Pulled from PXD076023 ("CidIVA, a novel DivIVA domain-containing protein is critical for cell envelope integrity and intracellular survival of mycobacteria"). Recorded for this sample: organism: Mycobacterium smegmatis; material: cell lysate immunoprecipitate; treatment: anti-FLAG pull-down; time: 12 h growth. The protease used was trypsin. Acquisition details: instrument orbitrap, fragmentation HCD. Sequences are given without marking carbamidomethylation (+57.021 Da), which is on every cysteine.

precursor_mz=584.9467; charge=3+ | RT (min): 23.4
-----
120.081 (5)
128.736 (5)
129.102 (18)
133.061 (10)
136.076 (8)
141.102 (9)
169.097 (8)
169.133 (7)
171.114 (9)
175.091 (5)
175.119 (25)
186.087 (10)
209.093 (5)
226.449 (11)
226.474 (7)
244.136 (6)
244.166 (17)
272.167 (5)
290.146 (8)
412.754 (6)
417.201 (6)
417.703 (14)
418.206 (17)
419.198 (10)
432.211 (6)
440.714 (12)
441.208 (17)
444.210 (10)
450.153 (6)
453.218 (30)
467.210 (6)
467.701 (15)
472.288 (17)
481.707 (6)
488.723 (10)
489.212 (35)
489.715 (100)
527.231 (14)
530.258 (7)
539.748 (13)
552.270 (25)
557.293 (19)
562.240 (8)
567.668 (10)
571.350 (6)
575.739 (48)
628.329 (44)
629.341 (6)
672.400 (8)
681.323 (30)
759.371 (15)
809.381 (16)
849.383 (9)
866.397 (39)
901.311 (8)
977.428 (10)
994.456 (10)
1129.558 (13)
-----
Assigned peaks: 628.329 is b6, 866.397 is y7, 489.212 is y8-NH3++, 453.218 is y3, 681.323 is y5, 552.270 is y4, 175.119 is y1, 557.293 is b5, 809.381 is y6, 759.371 is b7, 994.456 is y8, 488.723 is y8-H2O++, 444.210 is b4, 977.428 is y8-NH3, 849.383 is y7-NH3, 290.146 is y2, 136.076 is imm. Y
Interpretation: KDEAIAMQGQEVYDR (99%)
Mods: none | Formula: C73H117N21O27S | Precursor error: +2.0 ppm | Share of listed intensity explained: 40% | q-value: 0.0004